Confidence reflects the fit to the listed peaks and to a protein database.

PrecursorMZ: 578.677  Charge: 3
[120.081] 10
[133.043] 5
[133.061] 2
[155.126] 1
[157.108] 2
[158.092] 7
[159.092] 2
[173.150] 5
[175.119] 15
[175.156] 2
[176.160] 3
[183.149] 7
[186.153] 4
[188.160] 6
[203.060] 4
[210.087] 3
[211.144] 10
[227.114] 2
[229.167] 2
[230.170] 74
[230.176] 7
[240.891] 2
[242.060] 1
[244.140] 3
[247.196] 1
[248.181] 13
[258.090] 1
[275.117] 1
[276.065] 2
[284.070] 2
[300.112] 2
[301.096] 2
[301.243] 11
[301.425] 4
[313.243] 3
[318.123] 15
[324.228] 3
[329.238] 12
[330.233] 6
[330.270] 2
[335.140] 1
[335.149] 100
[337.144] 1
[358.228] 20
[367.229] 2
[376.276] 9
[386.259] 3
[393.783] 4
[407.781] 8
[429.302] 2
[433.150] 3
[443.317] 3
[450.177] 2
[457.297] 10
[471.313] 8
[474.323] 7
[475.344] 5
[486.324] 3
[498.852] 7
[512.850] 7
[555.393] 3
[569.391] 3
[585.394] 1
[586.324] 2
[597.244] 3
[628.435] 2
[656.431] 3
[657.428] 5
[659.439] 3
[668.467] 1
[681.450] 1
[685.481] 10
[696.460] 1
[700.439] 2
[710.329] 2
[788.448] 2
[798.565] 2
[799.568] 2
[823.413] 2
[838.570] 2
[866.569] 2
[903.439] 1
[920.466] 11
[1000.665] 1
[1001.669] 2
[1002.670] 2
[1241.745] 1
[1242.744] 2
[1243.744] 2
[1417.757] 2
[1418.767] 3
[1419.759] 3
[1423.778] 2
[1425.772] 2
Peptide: (+229.16)-VQK(+229.16)PIIFDC(+57.02)R
P(correct): 0.99
Mods: a TMT 6/10/11-plex tag on the N-terminus, a TMT 6/10/11-plex tag on K3 and carbamidomethylation on C9
Elemental formula: C73[13C]8H134N18[15N]2O19S
Calculated monoisotopic mass: 1733.0064 Da
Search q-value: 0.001
Source protein: Prohibitin 1 (Phb1, P67778)
Specificity: one end was not made by the enzyme
Order taken from the database: none
Fragment ions:
175.12: y1
335.15: y2
450.18: y3
597.24: y4
710.33: y5
823.41: y6
920.47: y7
329.24: b1
457.30: b2
407.78: b3++
512.85: b5++
569.39: b6++
700.44: b8++
157.11: y1-H2O
158.09: y1-NH3
318.12: y2-NH3
433.15: y3-NH3
903.44: y7-NH3
301.24: a1
429.30: a2
183.15: internal-PI-CO
211.14: internal-PI
276.07: internal-DC(+57.02)
324.23: internal-PII
486.32: internal-QK(+229.16)
586.32: internal-PIIFD
696.46: internal-QK(+229.16)PI
120.08: F immonium
133.04: C(cam) immonium
230.17: cleaved tag

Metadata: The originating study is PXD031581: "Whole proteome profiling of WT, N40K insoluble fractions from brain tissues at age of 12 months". Sample: Mus musculus. The sample: run type: fraction series; material: hippocampus; time: 12 months of age; extract: RIPA-insoluble fraction (8 M urea, 2% SDS); tmt mix: wild type and N40K transgenic; fraction: 30. Digested with trypsin. Tandem mass spectra were obtained on Q Exactive HF by means of HCD fragmentation.